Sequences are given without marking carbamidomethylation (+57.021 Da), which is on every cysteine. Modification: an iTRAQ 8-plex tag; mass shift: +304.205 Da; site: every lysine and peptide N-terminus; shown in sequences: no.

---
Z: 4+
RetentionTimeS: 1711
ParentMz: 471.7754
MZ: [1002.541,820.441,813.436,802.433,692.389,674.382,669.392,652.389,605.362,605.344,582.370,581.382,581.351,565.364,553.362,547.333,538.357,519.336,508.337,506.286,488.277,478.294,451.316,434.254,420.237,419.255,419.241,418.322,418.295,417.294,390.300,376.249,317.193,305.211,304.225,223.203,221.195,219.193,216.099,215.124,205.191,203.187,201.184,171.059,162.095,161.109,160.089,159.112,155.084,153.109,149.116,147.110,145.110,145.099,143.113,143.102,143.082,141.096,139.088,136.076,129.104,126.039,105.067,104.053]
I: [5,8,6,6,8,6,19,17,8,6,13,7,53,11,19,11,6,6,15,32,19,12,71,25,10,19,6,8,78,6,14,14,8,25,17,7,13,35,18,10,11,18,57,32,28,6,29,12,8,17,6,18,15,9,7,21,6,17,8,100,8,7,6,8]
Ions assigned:
451.32 y1
508.34 y2
565.36 y3
652.39 y4
419.26 b1
506.29 b2
605.36 b3
692.39 b4
820.44 b5
488.28 b2-H2O
674.38 b4-H2O
802.43 b5-H2O
1002.54 b7-H2O
478.29 a2
305.21 whole tag
ID: NSVSQISVLSGGK
ID confidence: probable
PTMs: only the fixed ones; Calculated mass: 1883.0937 Da; Precursor mass error: -11.3 ppm; Cleavages seen: 9 of 12; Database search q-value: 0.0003; Protein match: Actin-related protein 2/3 complex subunit 1B (Arpc1b, Q9WV32); Residues: 327-339; Observed mass: 1883.072 Da; Residues whose order the peaks leave open: I6-L9

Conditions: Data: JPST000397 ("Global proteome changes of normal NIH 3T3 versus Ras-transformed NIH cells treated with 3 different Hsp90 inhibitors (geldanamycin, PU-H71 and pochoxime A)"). Taxonomy: Mus musculus. Sample conditions: material: cultured fibroblast cells; time: 24 h treatment; medium: DMEM with 10% fetal bovine serum; mixed in run: normal NIH-3T3 and Ras-transformed NIH-3T3 cells treated with vehicle (DMSO), geldanamycin, PU-H71 or pochoxime A. Peptides were generated by digestion with trypsin. Spectrometer: TripleTOF 5600.